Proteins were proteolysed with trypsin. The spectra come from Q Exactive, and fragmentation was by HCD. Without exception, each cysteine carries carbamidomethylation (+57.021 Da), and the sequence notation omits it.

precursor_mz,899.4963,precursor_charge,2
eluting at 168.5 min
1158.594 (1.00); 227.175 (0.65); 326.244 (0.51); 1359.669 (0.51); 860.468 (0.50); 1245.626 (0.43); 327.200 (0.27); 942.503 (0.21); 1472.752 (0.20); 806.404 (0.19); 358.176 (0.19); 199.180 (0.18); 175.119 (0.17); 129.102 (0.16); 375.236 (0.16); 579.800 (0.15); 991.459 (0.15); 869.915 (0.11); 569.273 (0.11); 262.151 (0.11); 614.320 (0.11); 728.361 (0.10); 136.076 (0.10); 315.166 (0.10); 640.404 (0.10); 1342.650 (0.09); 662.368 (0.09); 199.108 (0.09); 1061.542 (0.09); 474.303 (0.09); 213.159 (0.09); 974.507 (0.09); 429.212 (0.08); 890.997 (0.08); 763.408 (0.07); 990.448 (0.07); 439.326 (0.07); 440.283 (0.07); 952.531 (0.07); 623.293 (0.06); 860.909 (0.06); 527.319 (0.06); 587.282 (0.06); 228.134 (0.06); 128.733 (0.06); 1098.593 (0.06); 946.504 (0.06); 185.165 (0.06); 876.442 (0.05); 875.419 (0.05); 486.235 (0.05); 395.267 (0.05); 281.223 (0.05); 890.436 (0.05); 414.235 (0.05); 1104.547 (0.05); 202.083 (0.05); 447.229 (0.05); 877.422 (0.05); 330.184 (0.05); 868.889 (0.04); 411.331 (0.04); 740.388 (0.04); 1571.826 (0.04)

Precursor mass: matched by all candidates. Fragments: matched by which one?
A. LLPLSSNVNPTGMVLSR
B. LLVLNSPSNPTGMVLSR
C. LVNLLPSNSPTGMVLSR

The answer is B, LLVLNSPSNPTGMVLSR.

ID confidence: 0.99
Matched peaks:
175.119	y1
185.165	int(LV-CO)
199.108	int(PT)
199.180	a2
202.083	int(NS)
213.159	int(LV)
227.175	b2
228.134	int(LN)
262.151	y2
315.166	int(LNS)
326.244	b3
327.200	int(VLN)
375.236	y3
411.331	a4
414.235	int(VLNS)
439.326	b4
440.283	int(LVLN)
474.303	y4
486.235	int(PTGMV)
579.800	y11^2
640.404	b6
662.368	y6
728.361	y14-NH3^2
763.408	y7
860.468	y8
974.507	y9
1061.542	y10
1158.594	y11
1245.626	y12
1342.650	y13-NH3
1359.669	y13
1472.752	y14
1571.826	y15